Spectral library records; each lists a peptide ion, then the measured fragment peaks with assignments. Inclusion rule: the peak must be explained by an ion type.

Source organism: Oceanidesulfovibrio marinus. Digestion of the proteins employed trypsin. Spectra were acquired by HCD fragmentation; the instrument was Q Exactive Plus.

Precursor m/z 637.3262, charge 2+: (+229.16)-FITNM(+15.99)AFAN
120.081 100 immonium F
133.061 39 y1+
187.071 19 y2-NH3+
204.098 28 y2+
230.170 33 whole tag
377.238 8 b1+
490.321 12 b2+
591.370 7 b3+
705.413 51 b4+
788.451 6 b5-CH4SO+
852.447 15 b5+
859.489 12 b6-CH4SO+
895.490 4 a6+
923.486 29 b6+
1070.551 5 b7+
Probability: 0.99

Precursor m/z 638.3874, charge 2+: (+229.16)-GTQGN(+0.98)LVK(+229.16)
230.170 59 whole tag
287.191 9 b1+
360.244 4 a2+
376.275 100 y1+
388.238 10 b2+
475.343 13 y2+
516.296 7 b3+
573.319 5 b4+
588.427 92 y3+
629.381 16 parent-H2O++
688.345 89 b5+
703.456 5 y4+
760.476 7 y5+
801.430 8 b6+
888.532 3 y6+
900.498 9 b7+
Probability: 0.99